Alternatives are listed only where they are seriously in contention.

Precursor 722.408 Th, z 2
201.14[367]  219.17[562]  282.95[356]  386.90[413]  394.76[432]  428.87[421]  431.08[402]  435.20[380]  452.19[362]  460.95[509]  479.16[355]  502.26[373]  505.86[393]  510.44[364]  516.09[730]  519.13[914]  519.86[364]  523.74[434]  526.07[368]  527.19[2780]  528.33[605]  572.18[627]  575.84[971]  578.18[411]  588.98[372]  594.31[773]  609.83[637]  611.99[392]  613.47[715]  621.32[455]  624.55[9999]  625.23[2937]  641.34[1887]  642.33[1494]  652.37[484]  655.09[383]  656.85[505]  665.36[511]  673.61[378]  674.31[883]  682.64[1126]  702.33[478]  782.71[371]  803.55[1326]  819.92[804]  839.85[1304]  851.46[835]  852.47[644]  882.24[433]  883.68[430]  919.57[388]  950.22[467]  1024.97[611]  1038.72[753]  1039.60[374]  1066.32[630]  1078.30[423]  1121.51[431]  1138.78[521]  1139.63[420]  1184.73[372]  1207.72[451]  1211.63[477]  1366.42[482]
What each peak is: 201.14 y2-H2O, 219.17 y2, 510.44 b5-H2O, 613.47 a6, 641.34 b6, 803.55 y8, 851.46 b8, 1138.78 b11, 1139.63 b11 M+1, 1207.72 b12-H2O
Interpretation: IPIGFIPLGETSSL
ID confidence: very likely, 90%
Lower-ranked matches: none found
Molecular formula: C68H110N14O20; Monoisotopic mass: 1442.8021 Da; Protein's organism: Homo sapiens; Precursor neutral mass: 1442.801 Da; Residues the ladder does not order: I1-I6, P7-L8, G9-T11, S13-L14

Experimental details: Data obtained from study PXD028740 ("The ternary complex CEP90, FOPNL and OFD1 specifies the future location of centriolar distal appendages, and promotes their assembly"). Organism: Homo sapiens. The sample: strain: HEK293 Flp-In T-REx; material: centrosome-nucleus complexes; extract: streptavidin pull-down (BioID). Digest: trypsin. MS instrument: Orbitrap Fusion | fragmentation: CID. The fragment scans are low resolution (about ±0.5 m/z).